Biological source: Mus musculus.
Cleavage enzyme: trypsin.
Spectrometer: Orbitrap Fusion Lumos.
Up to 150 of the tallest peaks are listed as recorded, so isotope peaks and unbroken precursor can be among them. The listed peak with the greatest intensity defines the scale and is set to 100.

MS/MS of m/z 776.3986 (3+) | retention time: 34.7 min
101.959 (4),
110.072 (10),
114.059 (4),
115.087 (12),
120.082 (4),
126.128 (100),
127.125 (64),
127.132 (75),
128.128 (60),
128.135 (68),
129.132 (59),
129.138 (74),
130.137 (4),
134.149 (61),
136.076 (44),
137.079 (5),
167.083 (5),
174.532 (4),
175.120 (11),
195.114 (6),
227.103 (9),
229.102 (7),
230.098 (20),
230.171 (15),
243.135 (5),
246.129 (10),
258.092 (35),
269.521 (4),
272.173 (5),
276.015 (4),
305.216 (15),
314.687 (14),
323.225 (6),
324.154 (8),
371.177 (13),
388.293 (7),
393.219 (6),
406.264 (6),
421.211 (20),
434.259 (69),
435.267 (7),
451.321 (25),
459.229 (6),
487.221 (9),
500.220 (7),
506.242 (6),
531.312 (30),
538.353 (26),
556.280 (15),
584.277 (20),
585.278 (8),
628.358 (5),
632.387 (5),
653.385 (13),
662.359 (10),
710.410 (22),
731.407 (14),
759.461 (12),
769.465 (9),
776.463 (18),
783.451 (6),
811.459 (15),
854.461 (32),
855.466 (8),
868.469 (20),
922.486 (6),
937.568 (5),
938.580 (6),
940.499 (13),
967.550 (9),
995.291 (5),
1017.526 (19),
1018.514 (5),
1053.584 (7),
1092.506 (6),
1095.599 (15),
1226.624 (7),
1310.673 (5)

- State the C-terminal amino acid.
  Lysine, written K.

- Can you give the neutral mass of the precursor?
  M = (m/z − 1.00728) × 3 = 2326.174 Da.

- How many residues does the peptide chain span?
  15 residues long.

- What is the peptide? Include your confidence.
  (+304.21)-EPPPEYPC(+57.02)IETGDSK(+304.21)
How sure: very strong, 99%
Also possible: none close

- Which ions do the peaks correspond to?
  126.128 tag reporter, 127.125 tag reporter, 127.132 tag reporter, 128.128 tag reporter, 128.135 tag reporter, 129.132 tag reporter, 129.138 tag reporter, 130.137 tag reporter, 134.149 tag reporter, 136.076 immonium Y, 137.079 immonium Y 13C, 195.114 int. PP, 227.103 int. PE, 230.098 int. PC(+57.02)-CO, 243.135 int. IE, 258.092 int. PC(+57.02), 305.216 intact tag, 324.154 int. PPE, 371.177 int. PC(+57.02)I, 406.264 a1, 421.211 int. PPPE, 434.259 b1, 451.321 y1, 487.221 int. PPEY, 500.220 int. PC(+57.02)IE, 531.312 b2, 538.353 y2, 584.277 int. PPPEY, 585.278 int. PPPEY 13C, 628.358 b3, 653.385 y3, 710.410 y4, 811.459 y5, 854.461 b5, 855.466 b5 13C, 922.486 y6-H2O, 940.499 y6, 1017.526 b6, 1053.584 y7, 1310.673 y9

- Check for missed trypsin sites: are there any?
  Missed sites: 0.

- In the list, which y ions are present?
  y1, y2, y3, y4, y5, y6, y7 and y9.

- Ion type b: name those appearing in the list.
  b1, b2, b3, b5 and b6.